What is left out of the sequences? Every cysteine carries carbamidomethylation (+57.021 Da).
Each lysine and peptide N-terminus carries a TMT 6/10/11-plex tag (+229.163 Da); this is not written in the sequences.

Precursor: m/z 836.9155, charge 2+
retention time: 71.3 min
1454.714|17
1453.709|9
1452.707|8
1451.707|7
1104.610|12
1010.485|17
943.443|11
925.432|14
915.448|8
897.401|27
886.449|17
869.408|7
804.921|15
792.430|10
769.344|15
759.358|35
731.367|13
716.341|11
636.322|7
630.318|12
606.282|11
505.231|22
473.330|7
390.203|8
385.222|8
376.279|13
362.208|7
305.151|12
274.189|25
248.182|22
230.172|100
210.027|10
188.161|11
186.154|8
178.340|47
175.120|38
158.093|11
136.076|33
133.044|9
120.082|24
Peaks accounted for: 175.120 [y1 +R], 274.189 [y2 +V], 390.203 [b1 +C], 505.231 [b2 +D], 606.282 [b3 +T], 769.344 [b4 +Y], 897.401 [b5 +Q], 1010.485 [b6 +L], 158.093 [y1-NH3], 385.222 [y3-H2O], 1104.610 [y9-CH4SO], 362.208 [a1], 869.408 [a5], 804.921 [prec-CH4SO²⁺], 133.044 [C(cam) immonium], 136.076 [Y immonium], 230.172 [tag ion]
ID: CDTYQLIM(ox)EVR - confident, 99%
Mods: oxidation on M8 | Formula: C68[13C]4H118N17[15N]O23S2 | Calculated monoisotopic mass: 1671.8163 Da | Error: +0.1 ppm | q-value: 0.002 | Taxon: Homo sapiens | Measured neutral mass: 1671.816 Da

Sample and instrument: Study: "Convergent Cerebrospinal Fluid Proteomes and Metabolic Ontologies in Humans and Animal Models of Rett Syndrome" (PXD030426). Species listed for the study: Homo sapiens and Rattus norvegicus. Enzymatic digestion was performed using trypsin. Mass spectrometer: Orbitrap Fusion Lumos. Fragmentation method: HCD.